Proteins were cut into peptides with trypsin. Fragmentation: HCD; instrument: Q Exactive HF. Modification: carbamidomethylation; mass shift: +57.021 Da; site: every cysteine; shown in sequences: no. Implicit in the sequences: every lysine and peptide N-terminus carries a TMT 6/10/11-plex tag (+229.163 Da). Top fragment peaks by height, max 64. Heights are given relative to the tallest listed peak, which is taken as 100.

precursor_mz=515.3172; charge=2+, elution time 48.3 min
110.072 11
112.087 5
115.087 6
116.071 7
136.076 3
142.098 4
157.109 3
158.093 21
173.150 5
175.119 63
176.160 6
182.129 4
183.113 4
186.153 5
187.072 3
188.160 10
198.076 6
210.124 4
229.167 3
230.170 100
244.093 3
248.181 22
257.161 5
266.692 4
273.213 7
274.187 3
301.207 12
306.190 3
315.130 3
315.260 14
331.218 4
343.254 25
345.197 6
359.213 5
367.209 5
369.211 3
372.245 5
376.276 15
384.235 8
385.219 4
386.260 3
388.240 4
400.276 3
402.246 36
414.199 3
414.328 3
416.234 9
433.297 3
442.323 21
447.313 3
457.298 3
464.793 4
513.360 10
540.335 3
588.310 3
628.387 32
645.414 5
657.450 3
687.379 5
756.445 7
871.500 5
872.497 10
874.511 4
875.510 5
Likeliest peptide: LVADQVR
Reliability: 0.99
Precursor mass error: +1.7 ppm; Cleavages seen: 6 of 6; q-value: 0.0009; Neutral mass: 1028.620 Da
Peak labels:
immonium R-NH3 112.087
y1-H2O 157.109
y1-NH3 158.093
y1 175.119
internal AD 187.072
whole tag 230.170
internal DQ 244.093
y2-NH3 257.161
y2 274.187
internal ADQ 315.130
a1 315.260
b1 343.254
y3-H2O 384.235
y3-NH3 385.219
y3 402.246
internal VADQ 414.199
a2 414.328
b2 442.323
b3 513.360
y5 588.310
b4 628.387
y6 687.379
b5 756.445